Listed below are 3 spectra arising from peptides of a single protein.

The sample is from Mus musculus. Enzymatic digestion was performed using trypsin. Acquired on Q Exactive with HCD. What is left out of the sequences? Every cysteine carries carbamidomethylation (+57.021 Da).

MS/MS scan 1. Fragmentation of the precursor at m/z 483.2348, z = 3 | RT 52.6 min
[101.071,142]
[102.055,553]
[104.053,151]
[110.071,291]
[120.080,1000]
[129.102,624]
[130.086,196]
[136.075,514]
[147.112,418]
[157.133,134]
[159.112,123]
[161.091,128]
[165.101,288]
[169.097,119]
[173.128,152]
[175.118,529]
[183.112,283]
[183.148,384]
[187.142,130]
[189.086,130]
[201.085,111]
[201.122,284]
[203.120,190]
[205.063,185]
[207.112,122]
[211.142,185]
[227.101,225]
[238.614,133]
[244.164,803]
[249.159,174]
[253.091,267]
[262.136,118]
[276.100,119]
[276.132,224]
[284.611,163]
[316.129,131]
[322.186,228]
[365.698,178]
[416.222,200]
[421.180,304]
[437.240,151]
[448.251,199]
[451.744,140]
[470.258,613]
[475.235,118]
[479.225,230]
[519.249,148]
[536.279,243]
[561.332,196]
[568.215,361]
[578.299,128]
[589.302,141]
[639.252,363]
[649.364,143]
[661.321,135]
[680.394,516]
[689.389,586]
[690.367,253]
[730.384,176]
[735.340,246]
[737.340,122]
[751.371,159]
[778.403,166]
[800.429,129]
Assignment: DHPAM(+15.99)AEPLPEPK
Match confidence: almost certain, 99%
Peak labels:
mz,ion
147.112,y1
244.164,y2
470.258,y4
680.394,y6
253.091,b2
421.180,b4
568.215,b5
284.611,b5 2+
639.252,b6
129.102,y1-H2O
130.086,y1-NH3
589.302,y11-H2O 2+
316.129,internal PAM(+15.99)
102.055,E immonium
104.053,M immonium
110.071,H immonium

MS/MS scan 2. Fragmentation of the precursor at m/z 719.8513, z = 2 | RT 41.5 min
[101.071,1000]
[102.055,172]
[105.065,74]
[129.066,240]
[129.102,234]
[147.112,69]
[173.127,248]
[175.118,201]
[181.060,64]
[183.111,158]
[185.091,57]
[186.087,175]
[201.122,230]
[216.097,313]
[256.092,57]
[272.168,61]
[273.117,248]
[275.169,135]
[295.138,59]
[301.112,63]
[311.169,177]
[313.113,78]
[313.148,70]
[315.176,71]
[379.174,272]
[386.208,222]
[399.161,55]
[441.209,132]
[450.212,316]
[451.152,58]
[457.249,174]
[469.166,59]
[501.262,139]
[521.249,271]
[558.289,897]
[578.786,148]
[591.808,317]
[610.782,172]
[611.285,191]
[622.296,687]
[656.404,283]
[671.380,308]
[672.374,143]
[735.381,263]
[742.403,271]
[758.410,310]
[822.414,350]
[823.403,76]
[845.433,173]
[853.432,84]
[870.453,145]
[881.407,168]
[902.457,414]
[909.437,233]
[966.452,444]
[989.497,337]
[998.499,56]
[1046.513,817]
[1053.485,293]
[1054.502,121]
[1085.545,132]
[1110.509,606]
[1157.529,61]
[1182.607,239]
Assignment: LSQGSGSSITAAGM(+15.99)R
Match confidence: almost certain, 99%
Peak labels:
mz,ion
175.118,y1
379.174,y3
450.212,y4
521.249,y5
622.296,y6
735.381,y7
822.414,y8
909.437,y9
966.452,y10
1053.485,y11
1110.509,y12
201.122,b2
386.208,b4
989.497,b11
315.176,y3-CH4SO
457.249,y5-CH4SO
671.380,y7-CH4SO
758.410,y8-CH4SO
1046.513,y12-CH4SO
610.782,y13-H2O 2+
611.285,y13-NH3 2+
183.111,b2-H2O
311.169,b3-H2O
173.127,a2
273.117,internal SQG
101.071,Q immonium

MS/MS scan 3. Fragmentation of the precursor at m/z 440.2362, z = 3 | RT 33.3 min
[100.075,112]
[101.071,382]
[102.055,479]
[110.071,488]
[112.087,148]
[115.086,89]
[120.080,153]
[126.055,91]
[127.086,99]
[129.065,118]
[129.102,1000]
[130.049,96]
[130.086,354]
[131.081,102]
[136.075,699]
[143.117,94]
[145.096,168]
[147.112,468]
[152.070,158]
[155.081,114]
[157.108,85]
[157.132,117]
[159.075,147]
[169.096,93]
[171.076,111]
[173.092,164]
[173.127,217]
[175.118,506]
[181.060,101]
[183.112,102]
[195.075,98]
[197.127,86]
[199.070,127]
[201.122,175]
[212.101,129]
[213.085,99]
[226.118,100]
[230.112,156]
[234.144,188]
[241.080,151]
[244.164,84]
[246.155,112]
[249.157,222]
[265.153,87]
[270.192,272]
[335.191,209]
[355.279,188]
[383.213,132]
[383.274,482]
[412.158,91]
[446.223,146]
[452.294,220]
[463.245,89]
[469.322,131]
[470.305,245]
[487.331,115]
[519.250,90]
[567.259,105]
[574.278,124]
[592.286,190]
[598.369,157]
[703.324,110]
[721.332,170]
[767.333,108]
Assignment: RLLSQEEQTSK
Match confidence: almost certain, 99%
Peak labels:
mz,ion
147.112,y1
234.144,y2
335.191,y3
463.245,y4
592.286,y5
721.332,y6
270.192,b2
383.274,b3
470.305,b4
598.369,b5
129.102,y1-H2O
130.086,y1-NH3
446.223,y4-NH3
574.278,y5-H2O
703.324,y6-H2O
127.086,b2-NH3 2+
452.294,b4-H2O
355.279,a3
101.071,Q immonium
102.055,E immonium
112.087,R-NH3 immonium

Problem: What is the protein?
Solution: Ras/Rap GTPase-activating protein SynGAP (Syngap1, F6SEU4).

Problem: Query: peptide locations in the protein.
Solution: LSQGSGSSITAAGMR (891-905), RLLSQEEQTSK (1219-1229), DHPAMAEPLPEPK (1273-1285).

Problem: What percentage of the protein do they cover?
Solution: Covered: 39 of 1340 residues = 3%.